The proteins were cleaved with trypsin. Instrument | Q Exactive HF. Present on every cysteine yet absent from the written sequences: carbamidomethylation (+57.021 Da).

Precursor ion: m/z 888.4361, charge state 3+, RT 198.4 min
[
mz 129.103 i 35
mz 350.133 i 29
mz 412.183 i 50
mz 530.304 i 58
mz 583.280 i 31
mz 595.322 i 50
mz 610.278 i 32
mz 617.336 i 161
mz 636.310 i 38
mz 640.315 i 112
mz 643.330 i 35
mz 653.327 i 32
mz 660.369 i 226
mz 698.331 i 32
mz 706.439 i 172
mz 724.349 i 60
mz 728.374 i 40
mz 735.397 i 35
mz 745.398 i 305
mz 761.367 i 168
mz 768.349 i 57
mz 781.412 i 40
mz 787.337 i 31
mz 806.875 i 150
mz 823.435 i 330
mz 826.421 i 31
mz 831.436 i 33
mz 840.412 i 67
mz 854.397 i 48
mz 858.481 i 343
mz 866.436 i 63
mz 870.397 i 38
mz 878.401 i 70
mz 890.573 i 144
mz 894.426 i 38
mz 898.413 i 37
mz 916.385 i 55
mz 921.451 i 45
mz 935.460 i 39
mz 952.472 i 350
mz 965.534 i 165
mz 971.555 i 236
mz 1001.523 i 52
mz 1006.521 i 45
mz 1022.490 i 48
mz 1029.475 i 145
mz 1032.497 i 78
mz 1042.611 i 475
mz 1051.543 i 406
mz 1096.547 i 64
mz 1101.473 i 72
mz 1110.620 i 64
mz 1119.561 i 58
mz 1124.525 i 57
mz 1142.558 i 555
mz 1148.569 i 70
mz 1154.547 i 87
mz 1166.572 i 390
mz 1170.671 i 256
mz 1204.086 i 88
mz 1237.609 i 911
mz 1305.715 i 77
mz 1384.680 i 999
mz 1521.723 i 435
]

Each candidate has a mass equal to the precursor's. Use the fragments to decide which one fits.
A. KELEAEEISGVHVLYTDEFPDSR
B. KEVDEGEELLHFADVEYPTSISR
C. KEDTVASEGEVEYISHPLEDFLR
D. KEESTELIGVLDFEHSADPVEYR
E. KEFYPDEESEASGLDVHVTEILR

Answer: B
A count of matched b and y ions gives 0 for A, 16 for B, 0 for C, 0 for D and 0 for E.

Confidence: near certain
Marked peaks: y(12)+ 1384.68; y(11)+ 1237.61; b(10)+ 1142.56; y(13)+ 1521.72; y(9)+ 1051.54; y(10)+ 1166.57; y(8)+ 952.47; y(7)+ 823.44; y(6)+ 660.37; y(13)++ 761.37; b(14)++ 806.88; b(9)+ 1029.48; b(11)++ 640.32; y(10)-H2O+ 1148.57; y(19)++ 1096.55; b(10)-H2O+ 1124.53; b(8)+ 916.39; y(8)-NH3+ 935.46; y(6)-NH3+ 643.33; b(5)-H2O+ 583.28; b(7)+ 787.34